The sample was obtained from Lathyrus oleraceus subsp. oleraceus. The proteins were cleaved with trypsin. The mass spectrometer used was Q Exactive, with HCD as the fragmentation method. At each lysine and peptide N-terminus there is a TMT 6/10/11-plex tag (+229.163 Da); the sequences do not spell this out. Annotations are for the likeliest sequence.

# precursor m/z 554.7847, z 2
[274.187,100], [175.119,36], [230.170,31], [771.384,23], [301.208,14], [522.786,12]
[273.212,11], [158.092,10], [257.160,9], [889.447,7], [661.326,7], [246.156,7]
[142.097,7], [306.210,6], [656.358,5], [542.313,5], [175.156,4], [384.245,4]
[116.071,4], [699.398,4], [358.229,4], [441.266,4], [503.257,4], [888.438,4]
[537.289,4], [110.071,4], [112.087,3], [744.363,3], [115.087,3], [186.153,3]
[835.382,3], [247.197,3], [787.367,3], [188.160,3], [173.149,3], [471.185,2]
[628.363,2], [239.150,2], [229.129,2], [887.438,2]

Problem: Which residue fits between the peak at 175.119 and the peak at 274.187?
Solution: Gap of 99.068 observed, consistent with residue mass 99.068 for valine (V).

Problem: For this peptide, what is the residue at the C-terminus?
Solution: R = arginine.

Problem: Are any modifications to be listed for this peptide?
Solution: Reportable modification: yes; oxidation on M2.

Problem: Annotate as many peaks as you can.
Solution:
ion	m/z
y1 +R	175.119
y2 +V	274.187
y4 +ND	503.257
y6 +GT	661.326
b1 +A	301.208
b6	835.382
y1-NH3	158.092
y2-NH3	257.160
y7-CH4SO	744.363
b2-CH4SO	384.245
b3-CH4SO	441.266
b4-CH4SO	542.313
b5-CH4SO	656.358
b6-CH4SO	771.384
a1	273.212
parent-CH4SO²⁺	522.786
Imm-R-NH3	112.087
intact tag	230.170

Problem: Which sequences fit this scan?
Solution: AM[Oxidation]GTNDVR (0.99)

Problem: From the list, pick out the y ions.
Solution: y1, y2, y4 and y6.

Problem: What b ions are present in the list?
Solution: b1 and b6.

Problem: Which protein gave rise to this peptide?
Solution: 60S ribosomal protein L31 (KIW84_070551, A0A9D4ZUL2, Pisum sativum), residues 102 to 109 (not unique: other genes encoding it, 1).